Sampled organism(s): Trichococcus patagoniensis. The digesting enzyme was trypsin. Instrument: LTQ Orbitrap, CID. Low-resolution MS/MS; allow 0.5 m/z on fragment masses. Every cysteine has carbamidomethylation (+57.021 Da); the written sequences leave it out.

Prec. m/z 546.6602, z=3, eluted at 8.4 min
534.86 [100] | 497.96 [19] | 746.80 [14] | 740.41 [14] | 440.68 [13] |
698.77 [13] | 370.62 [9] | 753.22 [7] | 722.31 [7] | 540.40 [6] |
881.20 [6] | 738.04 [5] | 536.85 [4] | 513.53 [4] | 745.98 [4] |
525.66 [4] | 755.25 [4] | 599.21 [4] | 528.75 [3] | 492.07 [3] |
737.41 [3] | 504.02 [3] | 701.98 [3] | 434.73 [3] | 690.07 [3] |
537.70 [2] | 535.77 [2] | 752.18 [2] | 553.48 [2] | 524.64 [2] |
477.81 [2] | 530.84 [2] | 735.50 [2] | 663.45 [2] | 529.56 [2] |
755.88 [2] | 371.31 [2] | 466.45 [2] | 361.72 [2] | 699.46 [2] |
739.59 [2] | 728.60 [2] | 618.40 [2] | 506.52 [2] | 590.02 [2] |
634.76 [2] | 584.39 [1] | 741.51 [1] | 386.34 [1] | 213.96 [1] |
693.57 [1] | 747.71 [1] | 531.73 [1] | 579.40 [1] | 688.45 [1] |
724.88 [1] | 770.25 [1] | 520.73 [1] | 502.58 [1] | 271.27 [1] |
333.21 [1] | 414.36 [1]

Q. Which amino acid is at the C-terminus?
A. Lysine, i.e. K.

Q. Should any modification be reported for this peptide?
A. No, nothing to report.

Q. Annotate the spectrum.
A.
- y7²⁺, 370.62
- y8²⁺, 434.73
- b8-H2O²⁺, 440.68
- y10²⁺, 534.86
- y12²⁺, 663.45
- y13²⁺, 698.77
- y7, 740.41
- y7+i, 741.51
- b14²⁺ or y14-H2O²⁺, 746.80

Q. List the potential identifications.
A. QLAKETVKPEKPAAK (firm)

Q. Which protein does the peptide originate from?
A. RNA polymerase sigma factor SigA (sigA, A0A2T5ILM1), residues 74 to 88.

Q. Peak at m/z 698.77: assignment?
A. m/z 698.77 is identified as y13²⁺, representing the last 13 residues (AKETVKPEKPAAK), charge 2+.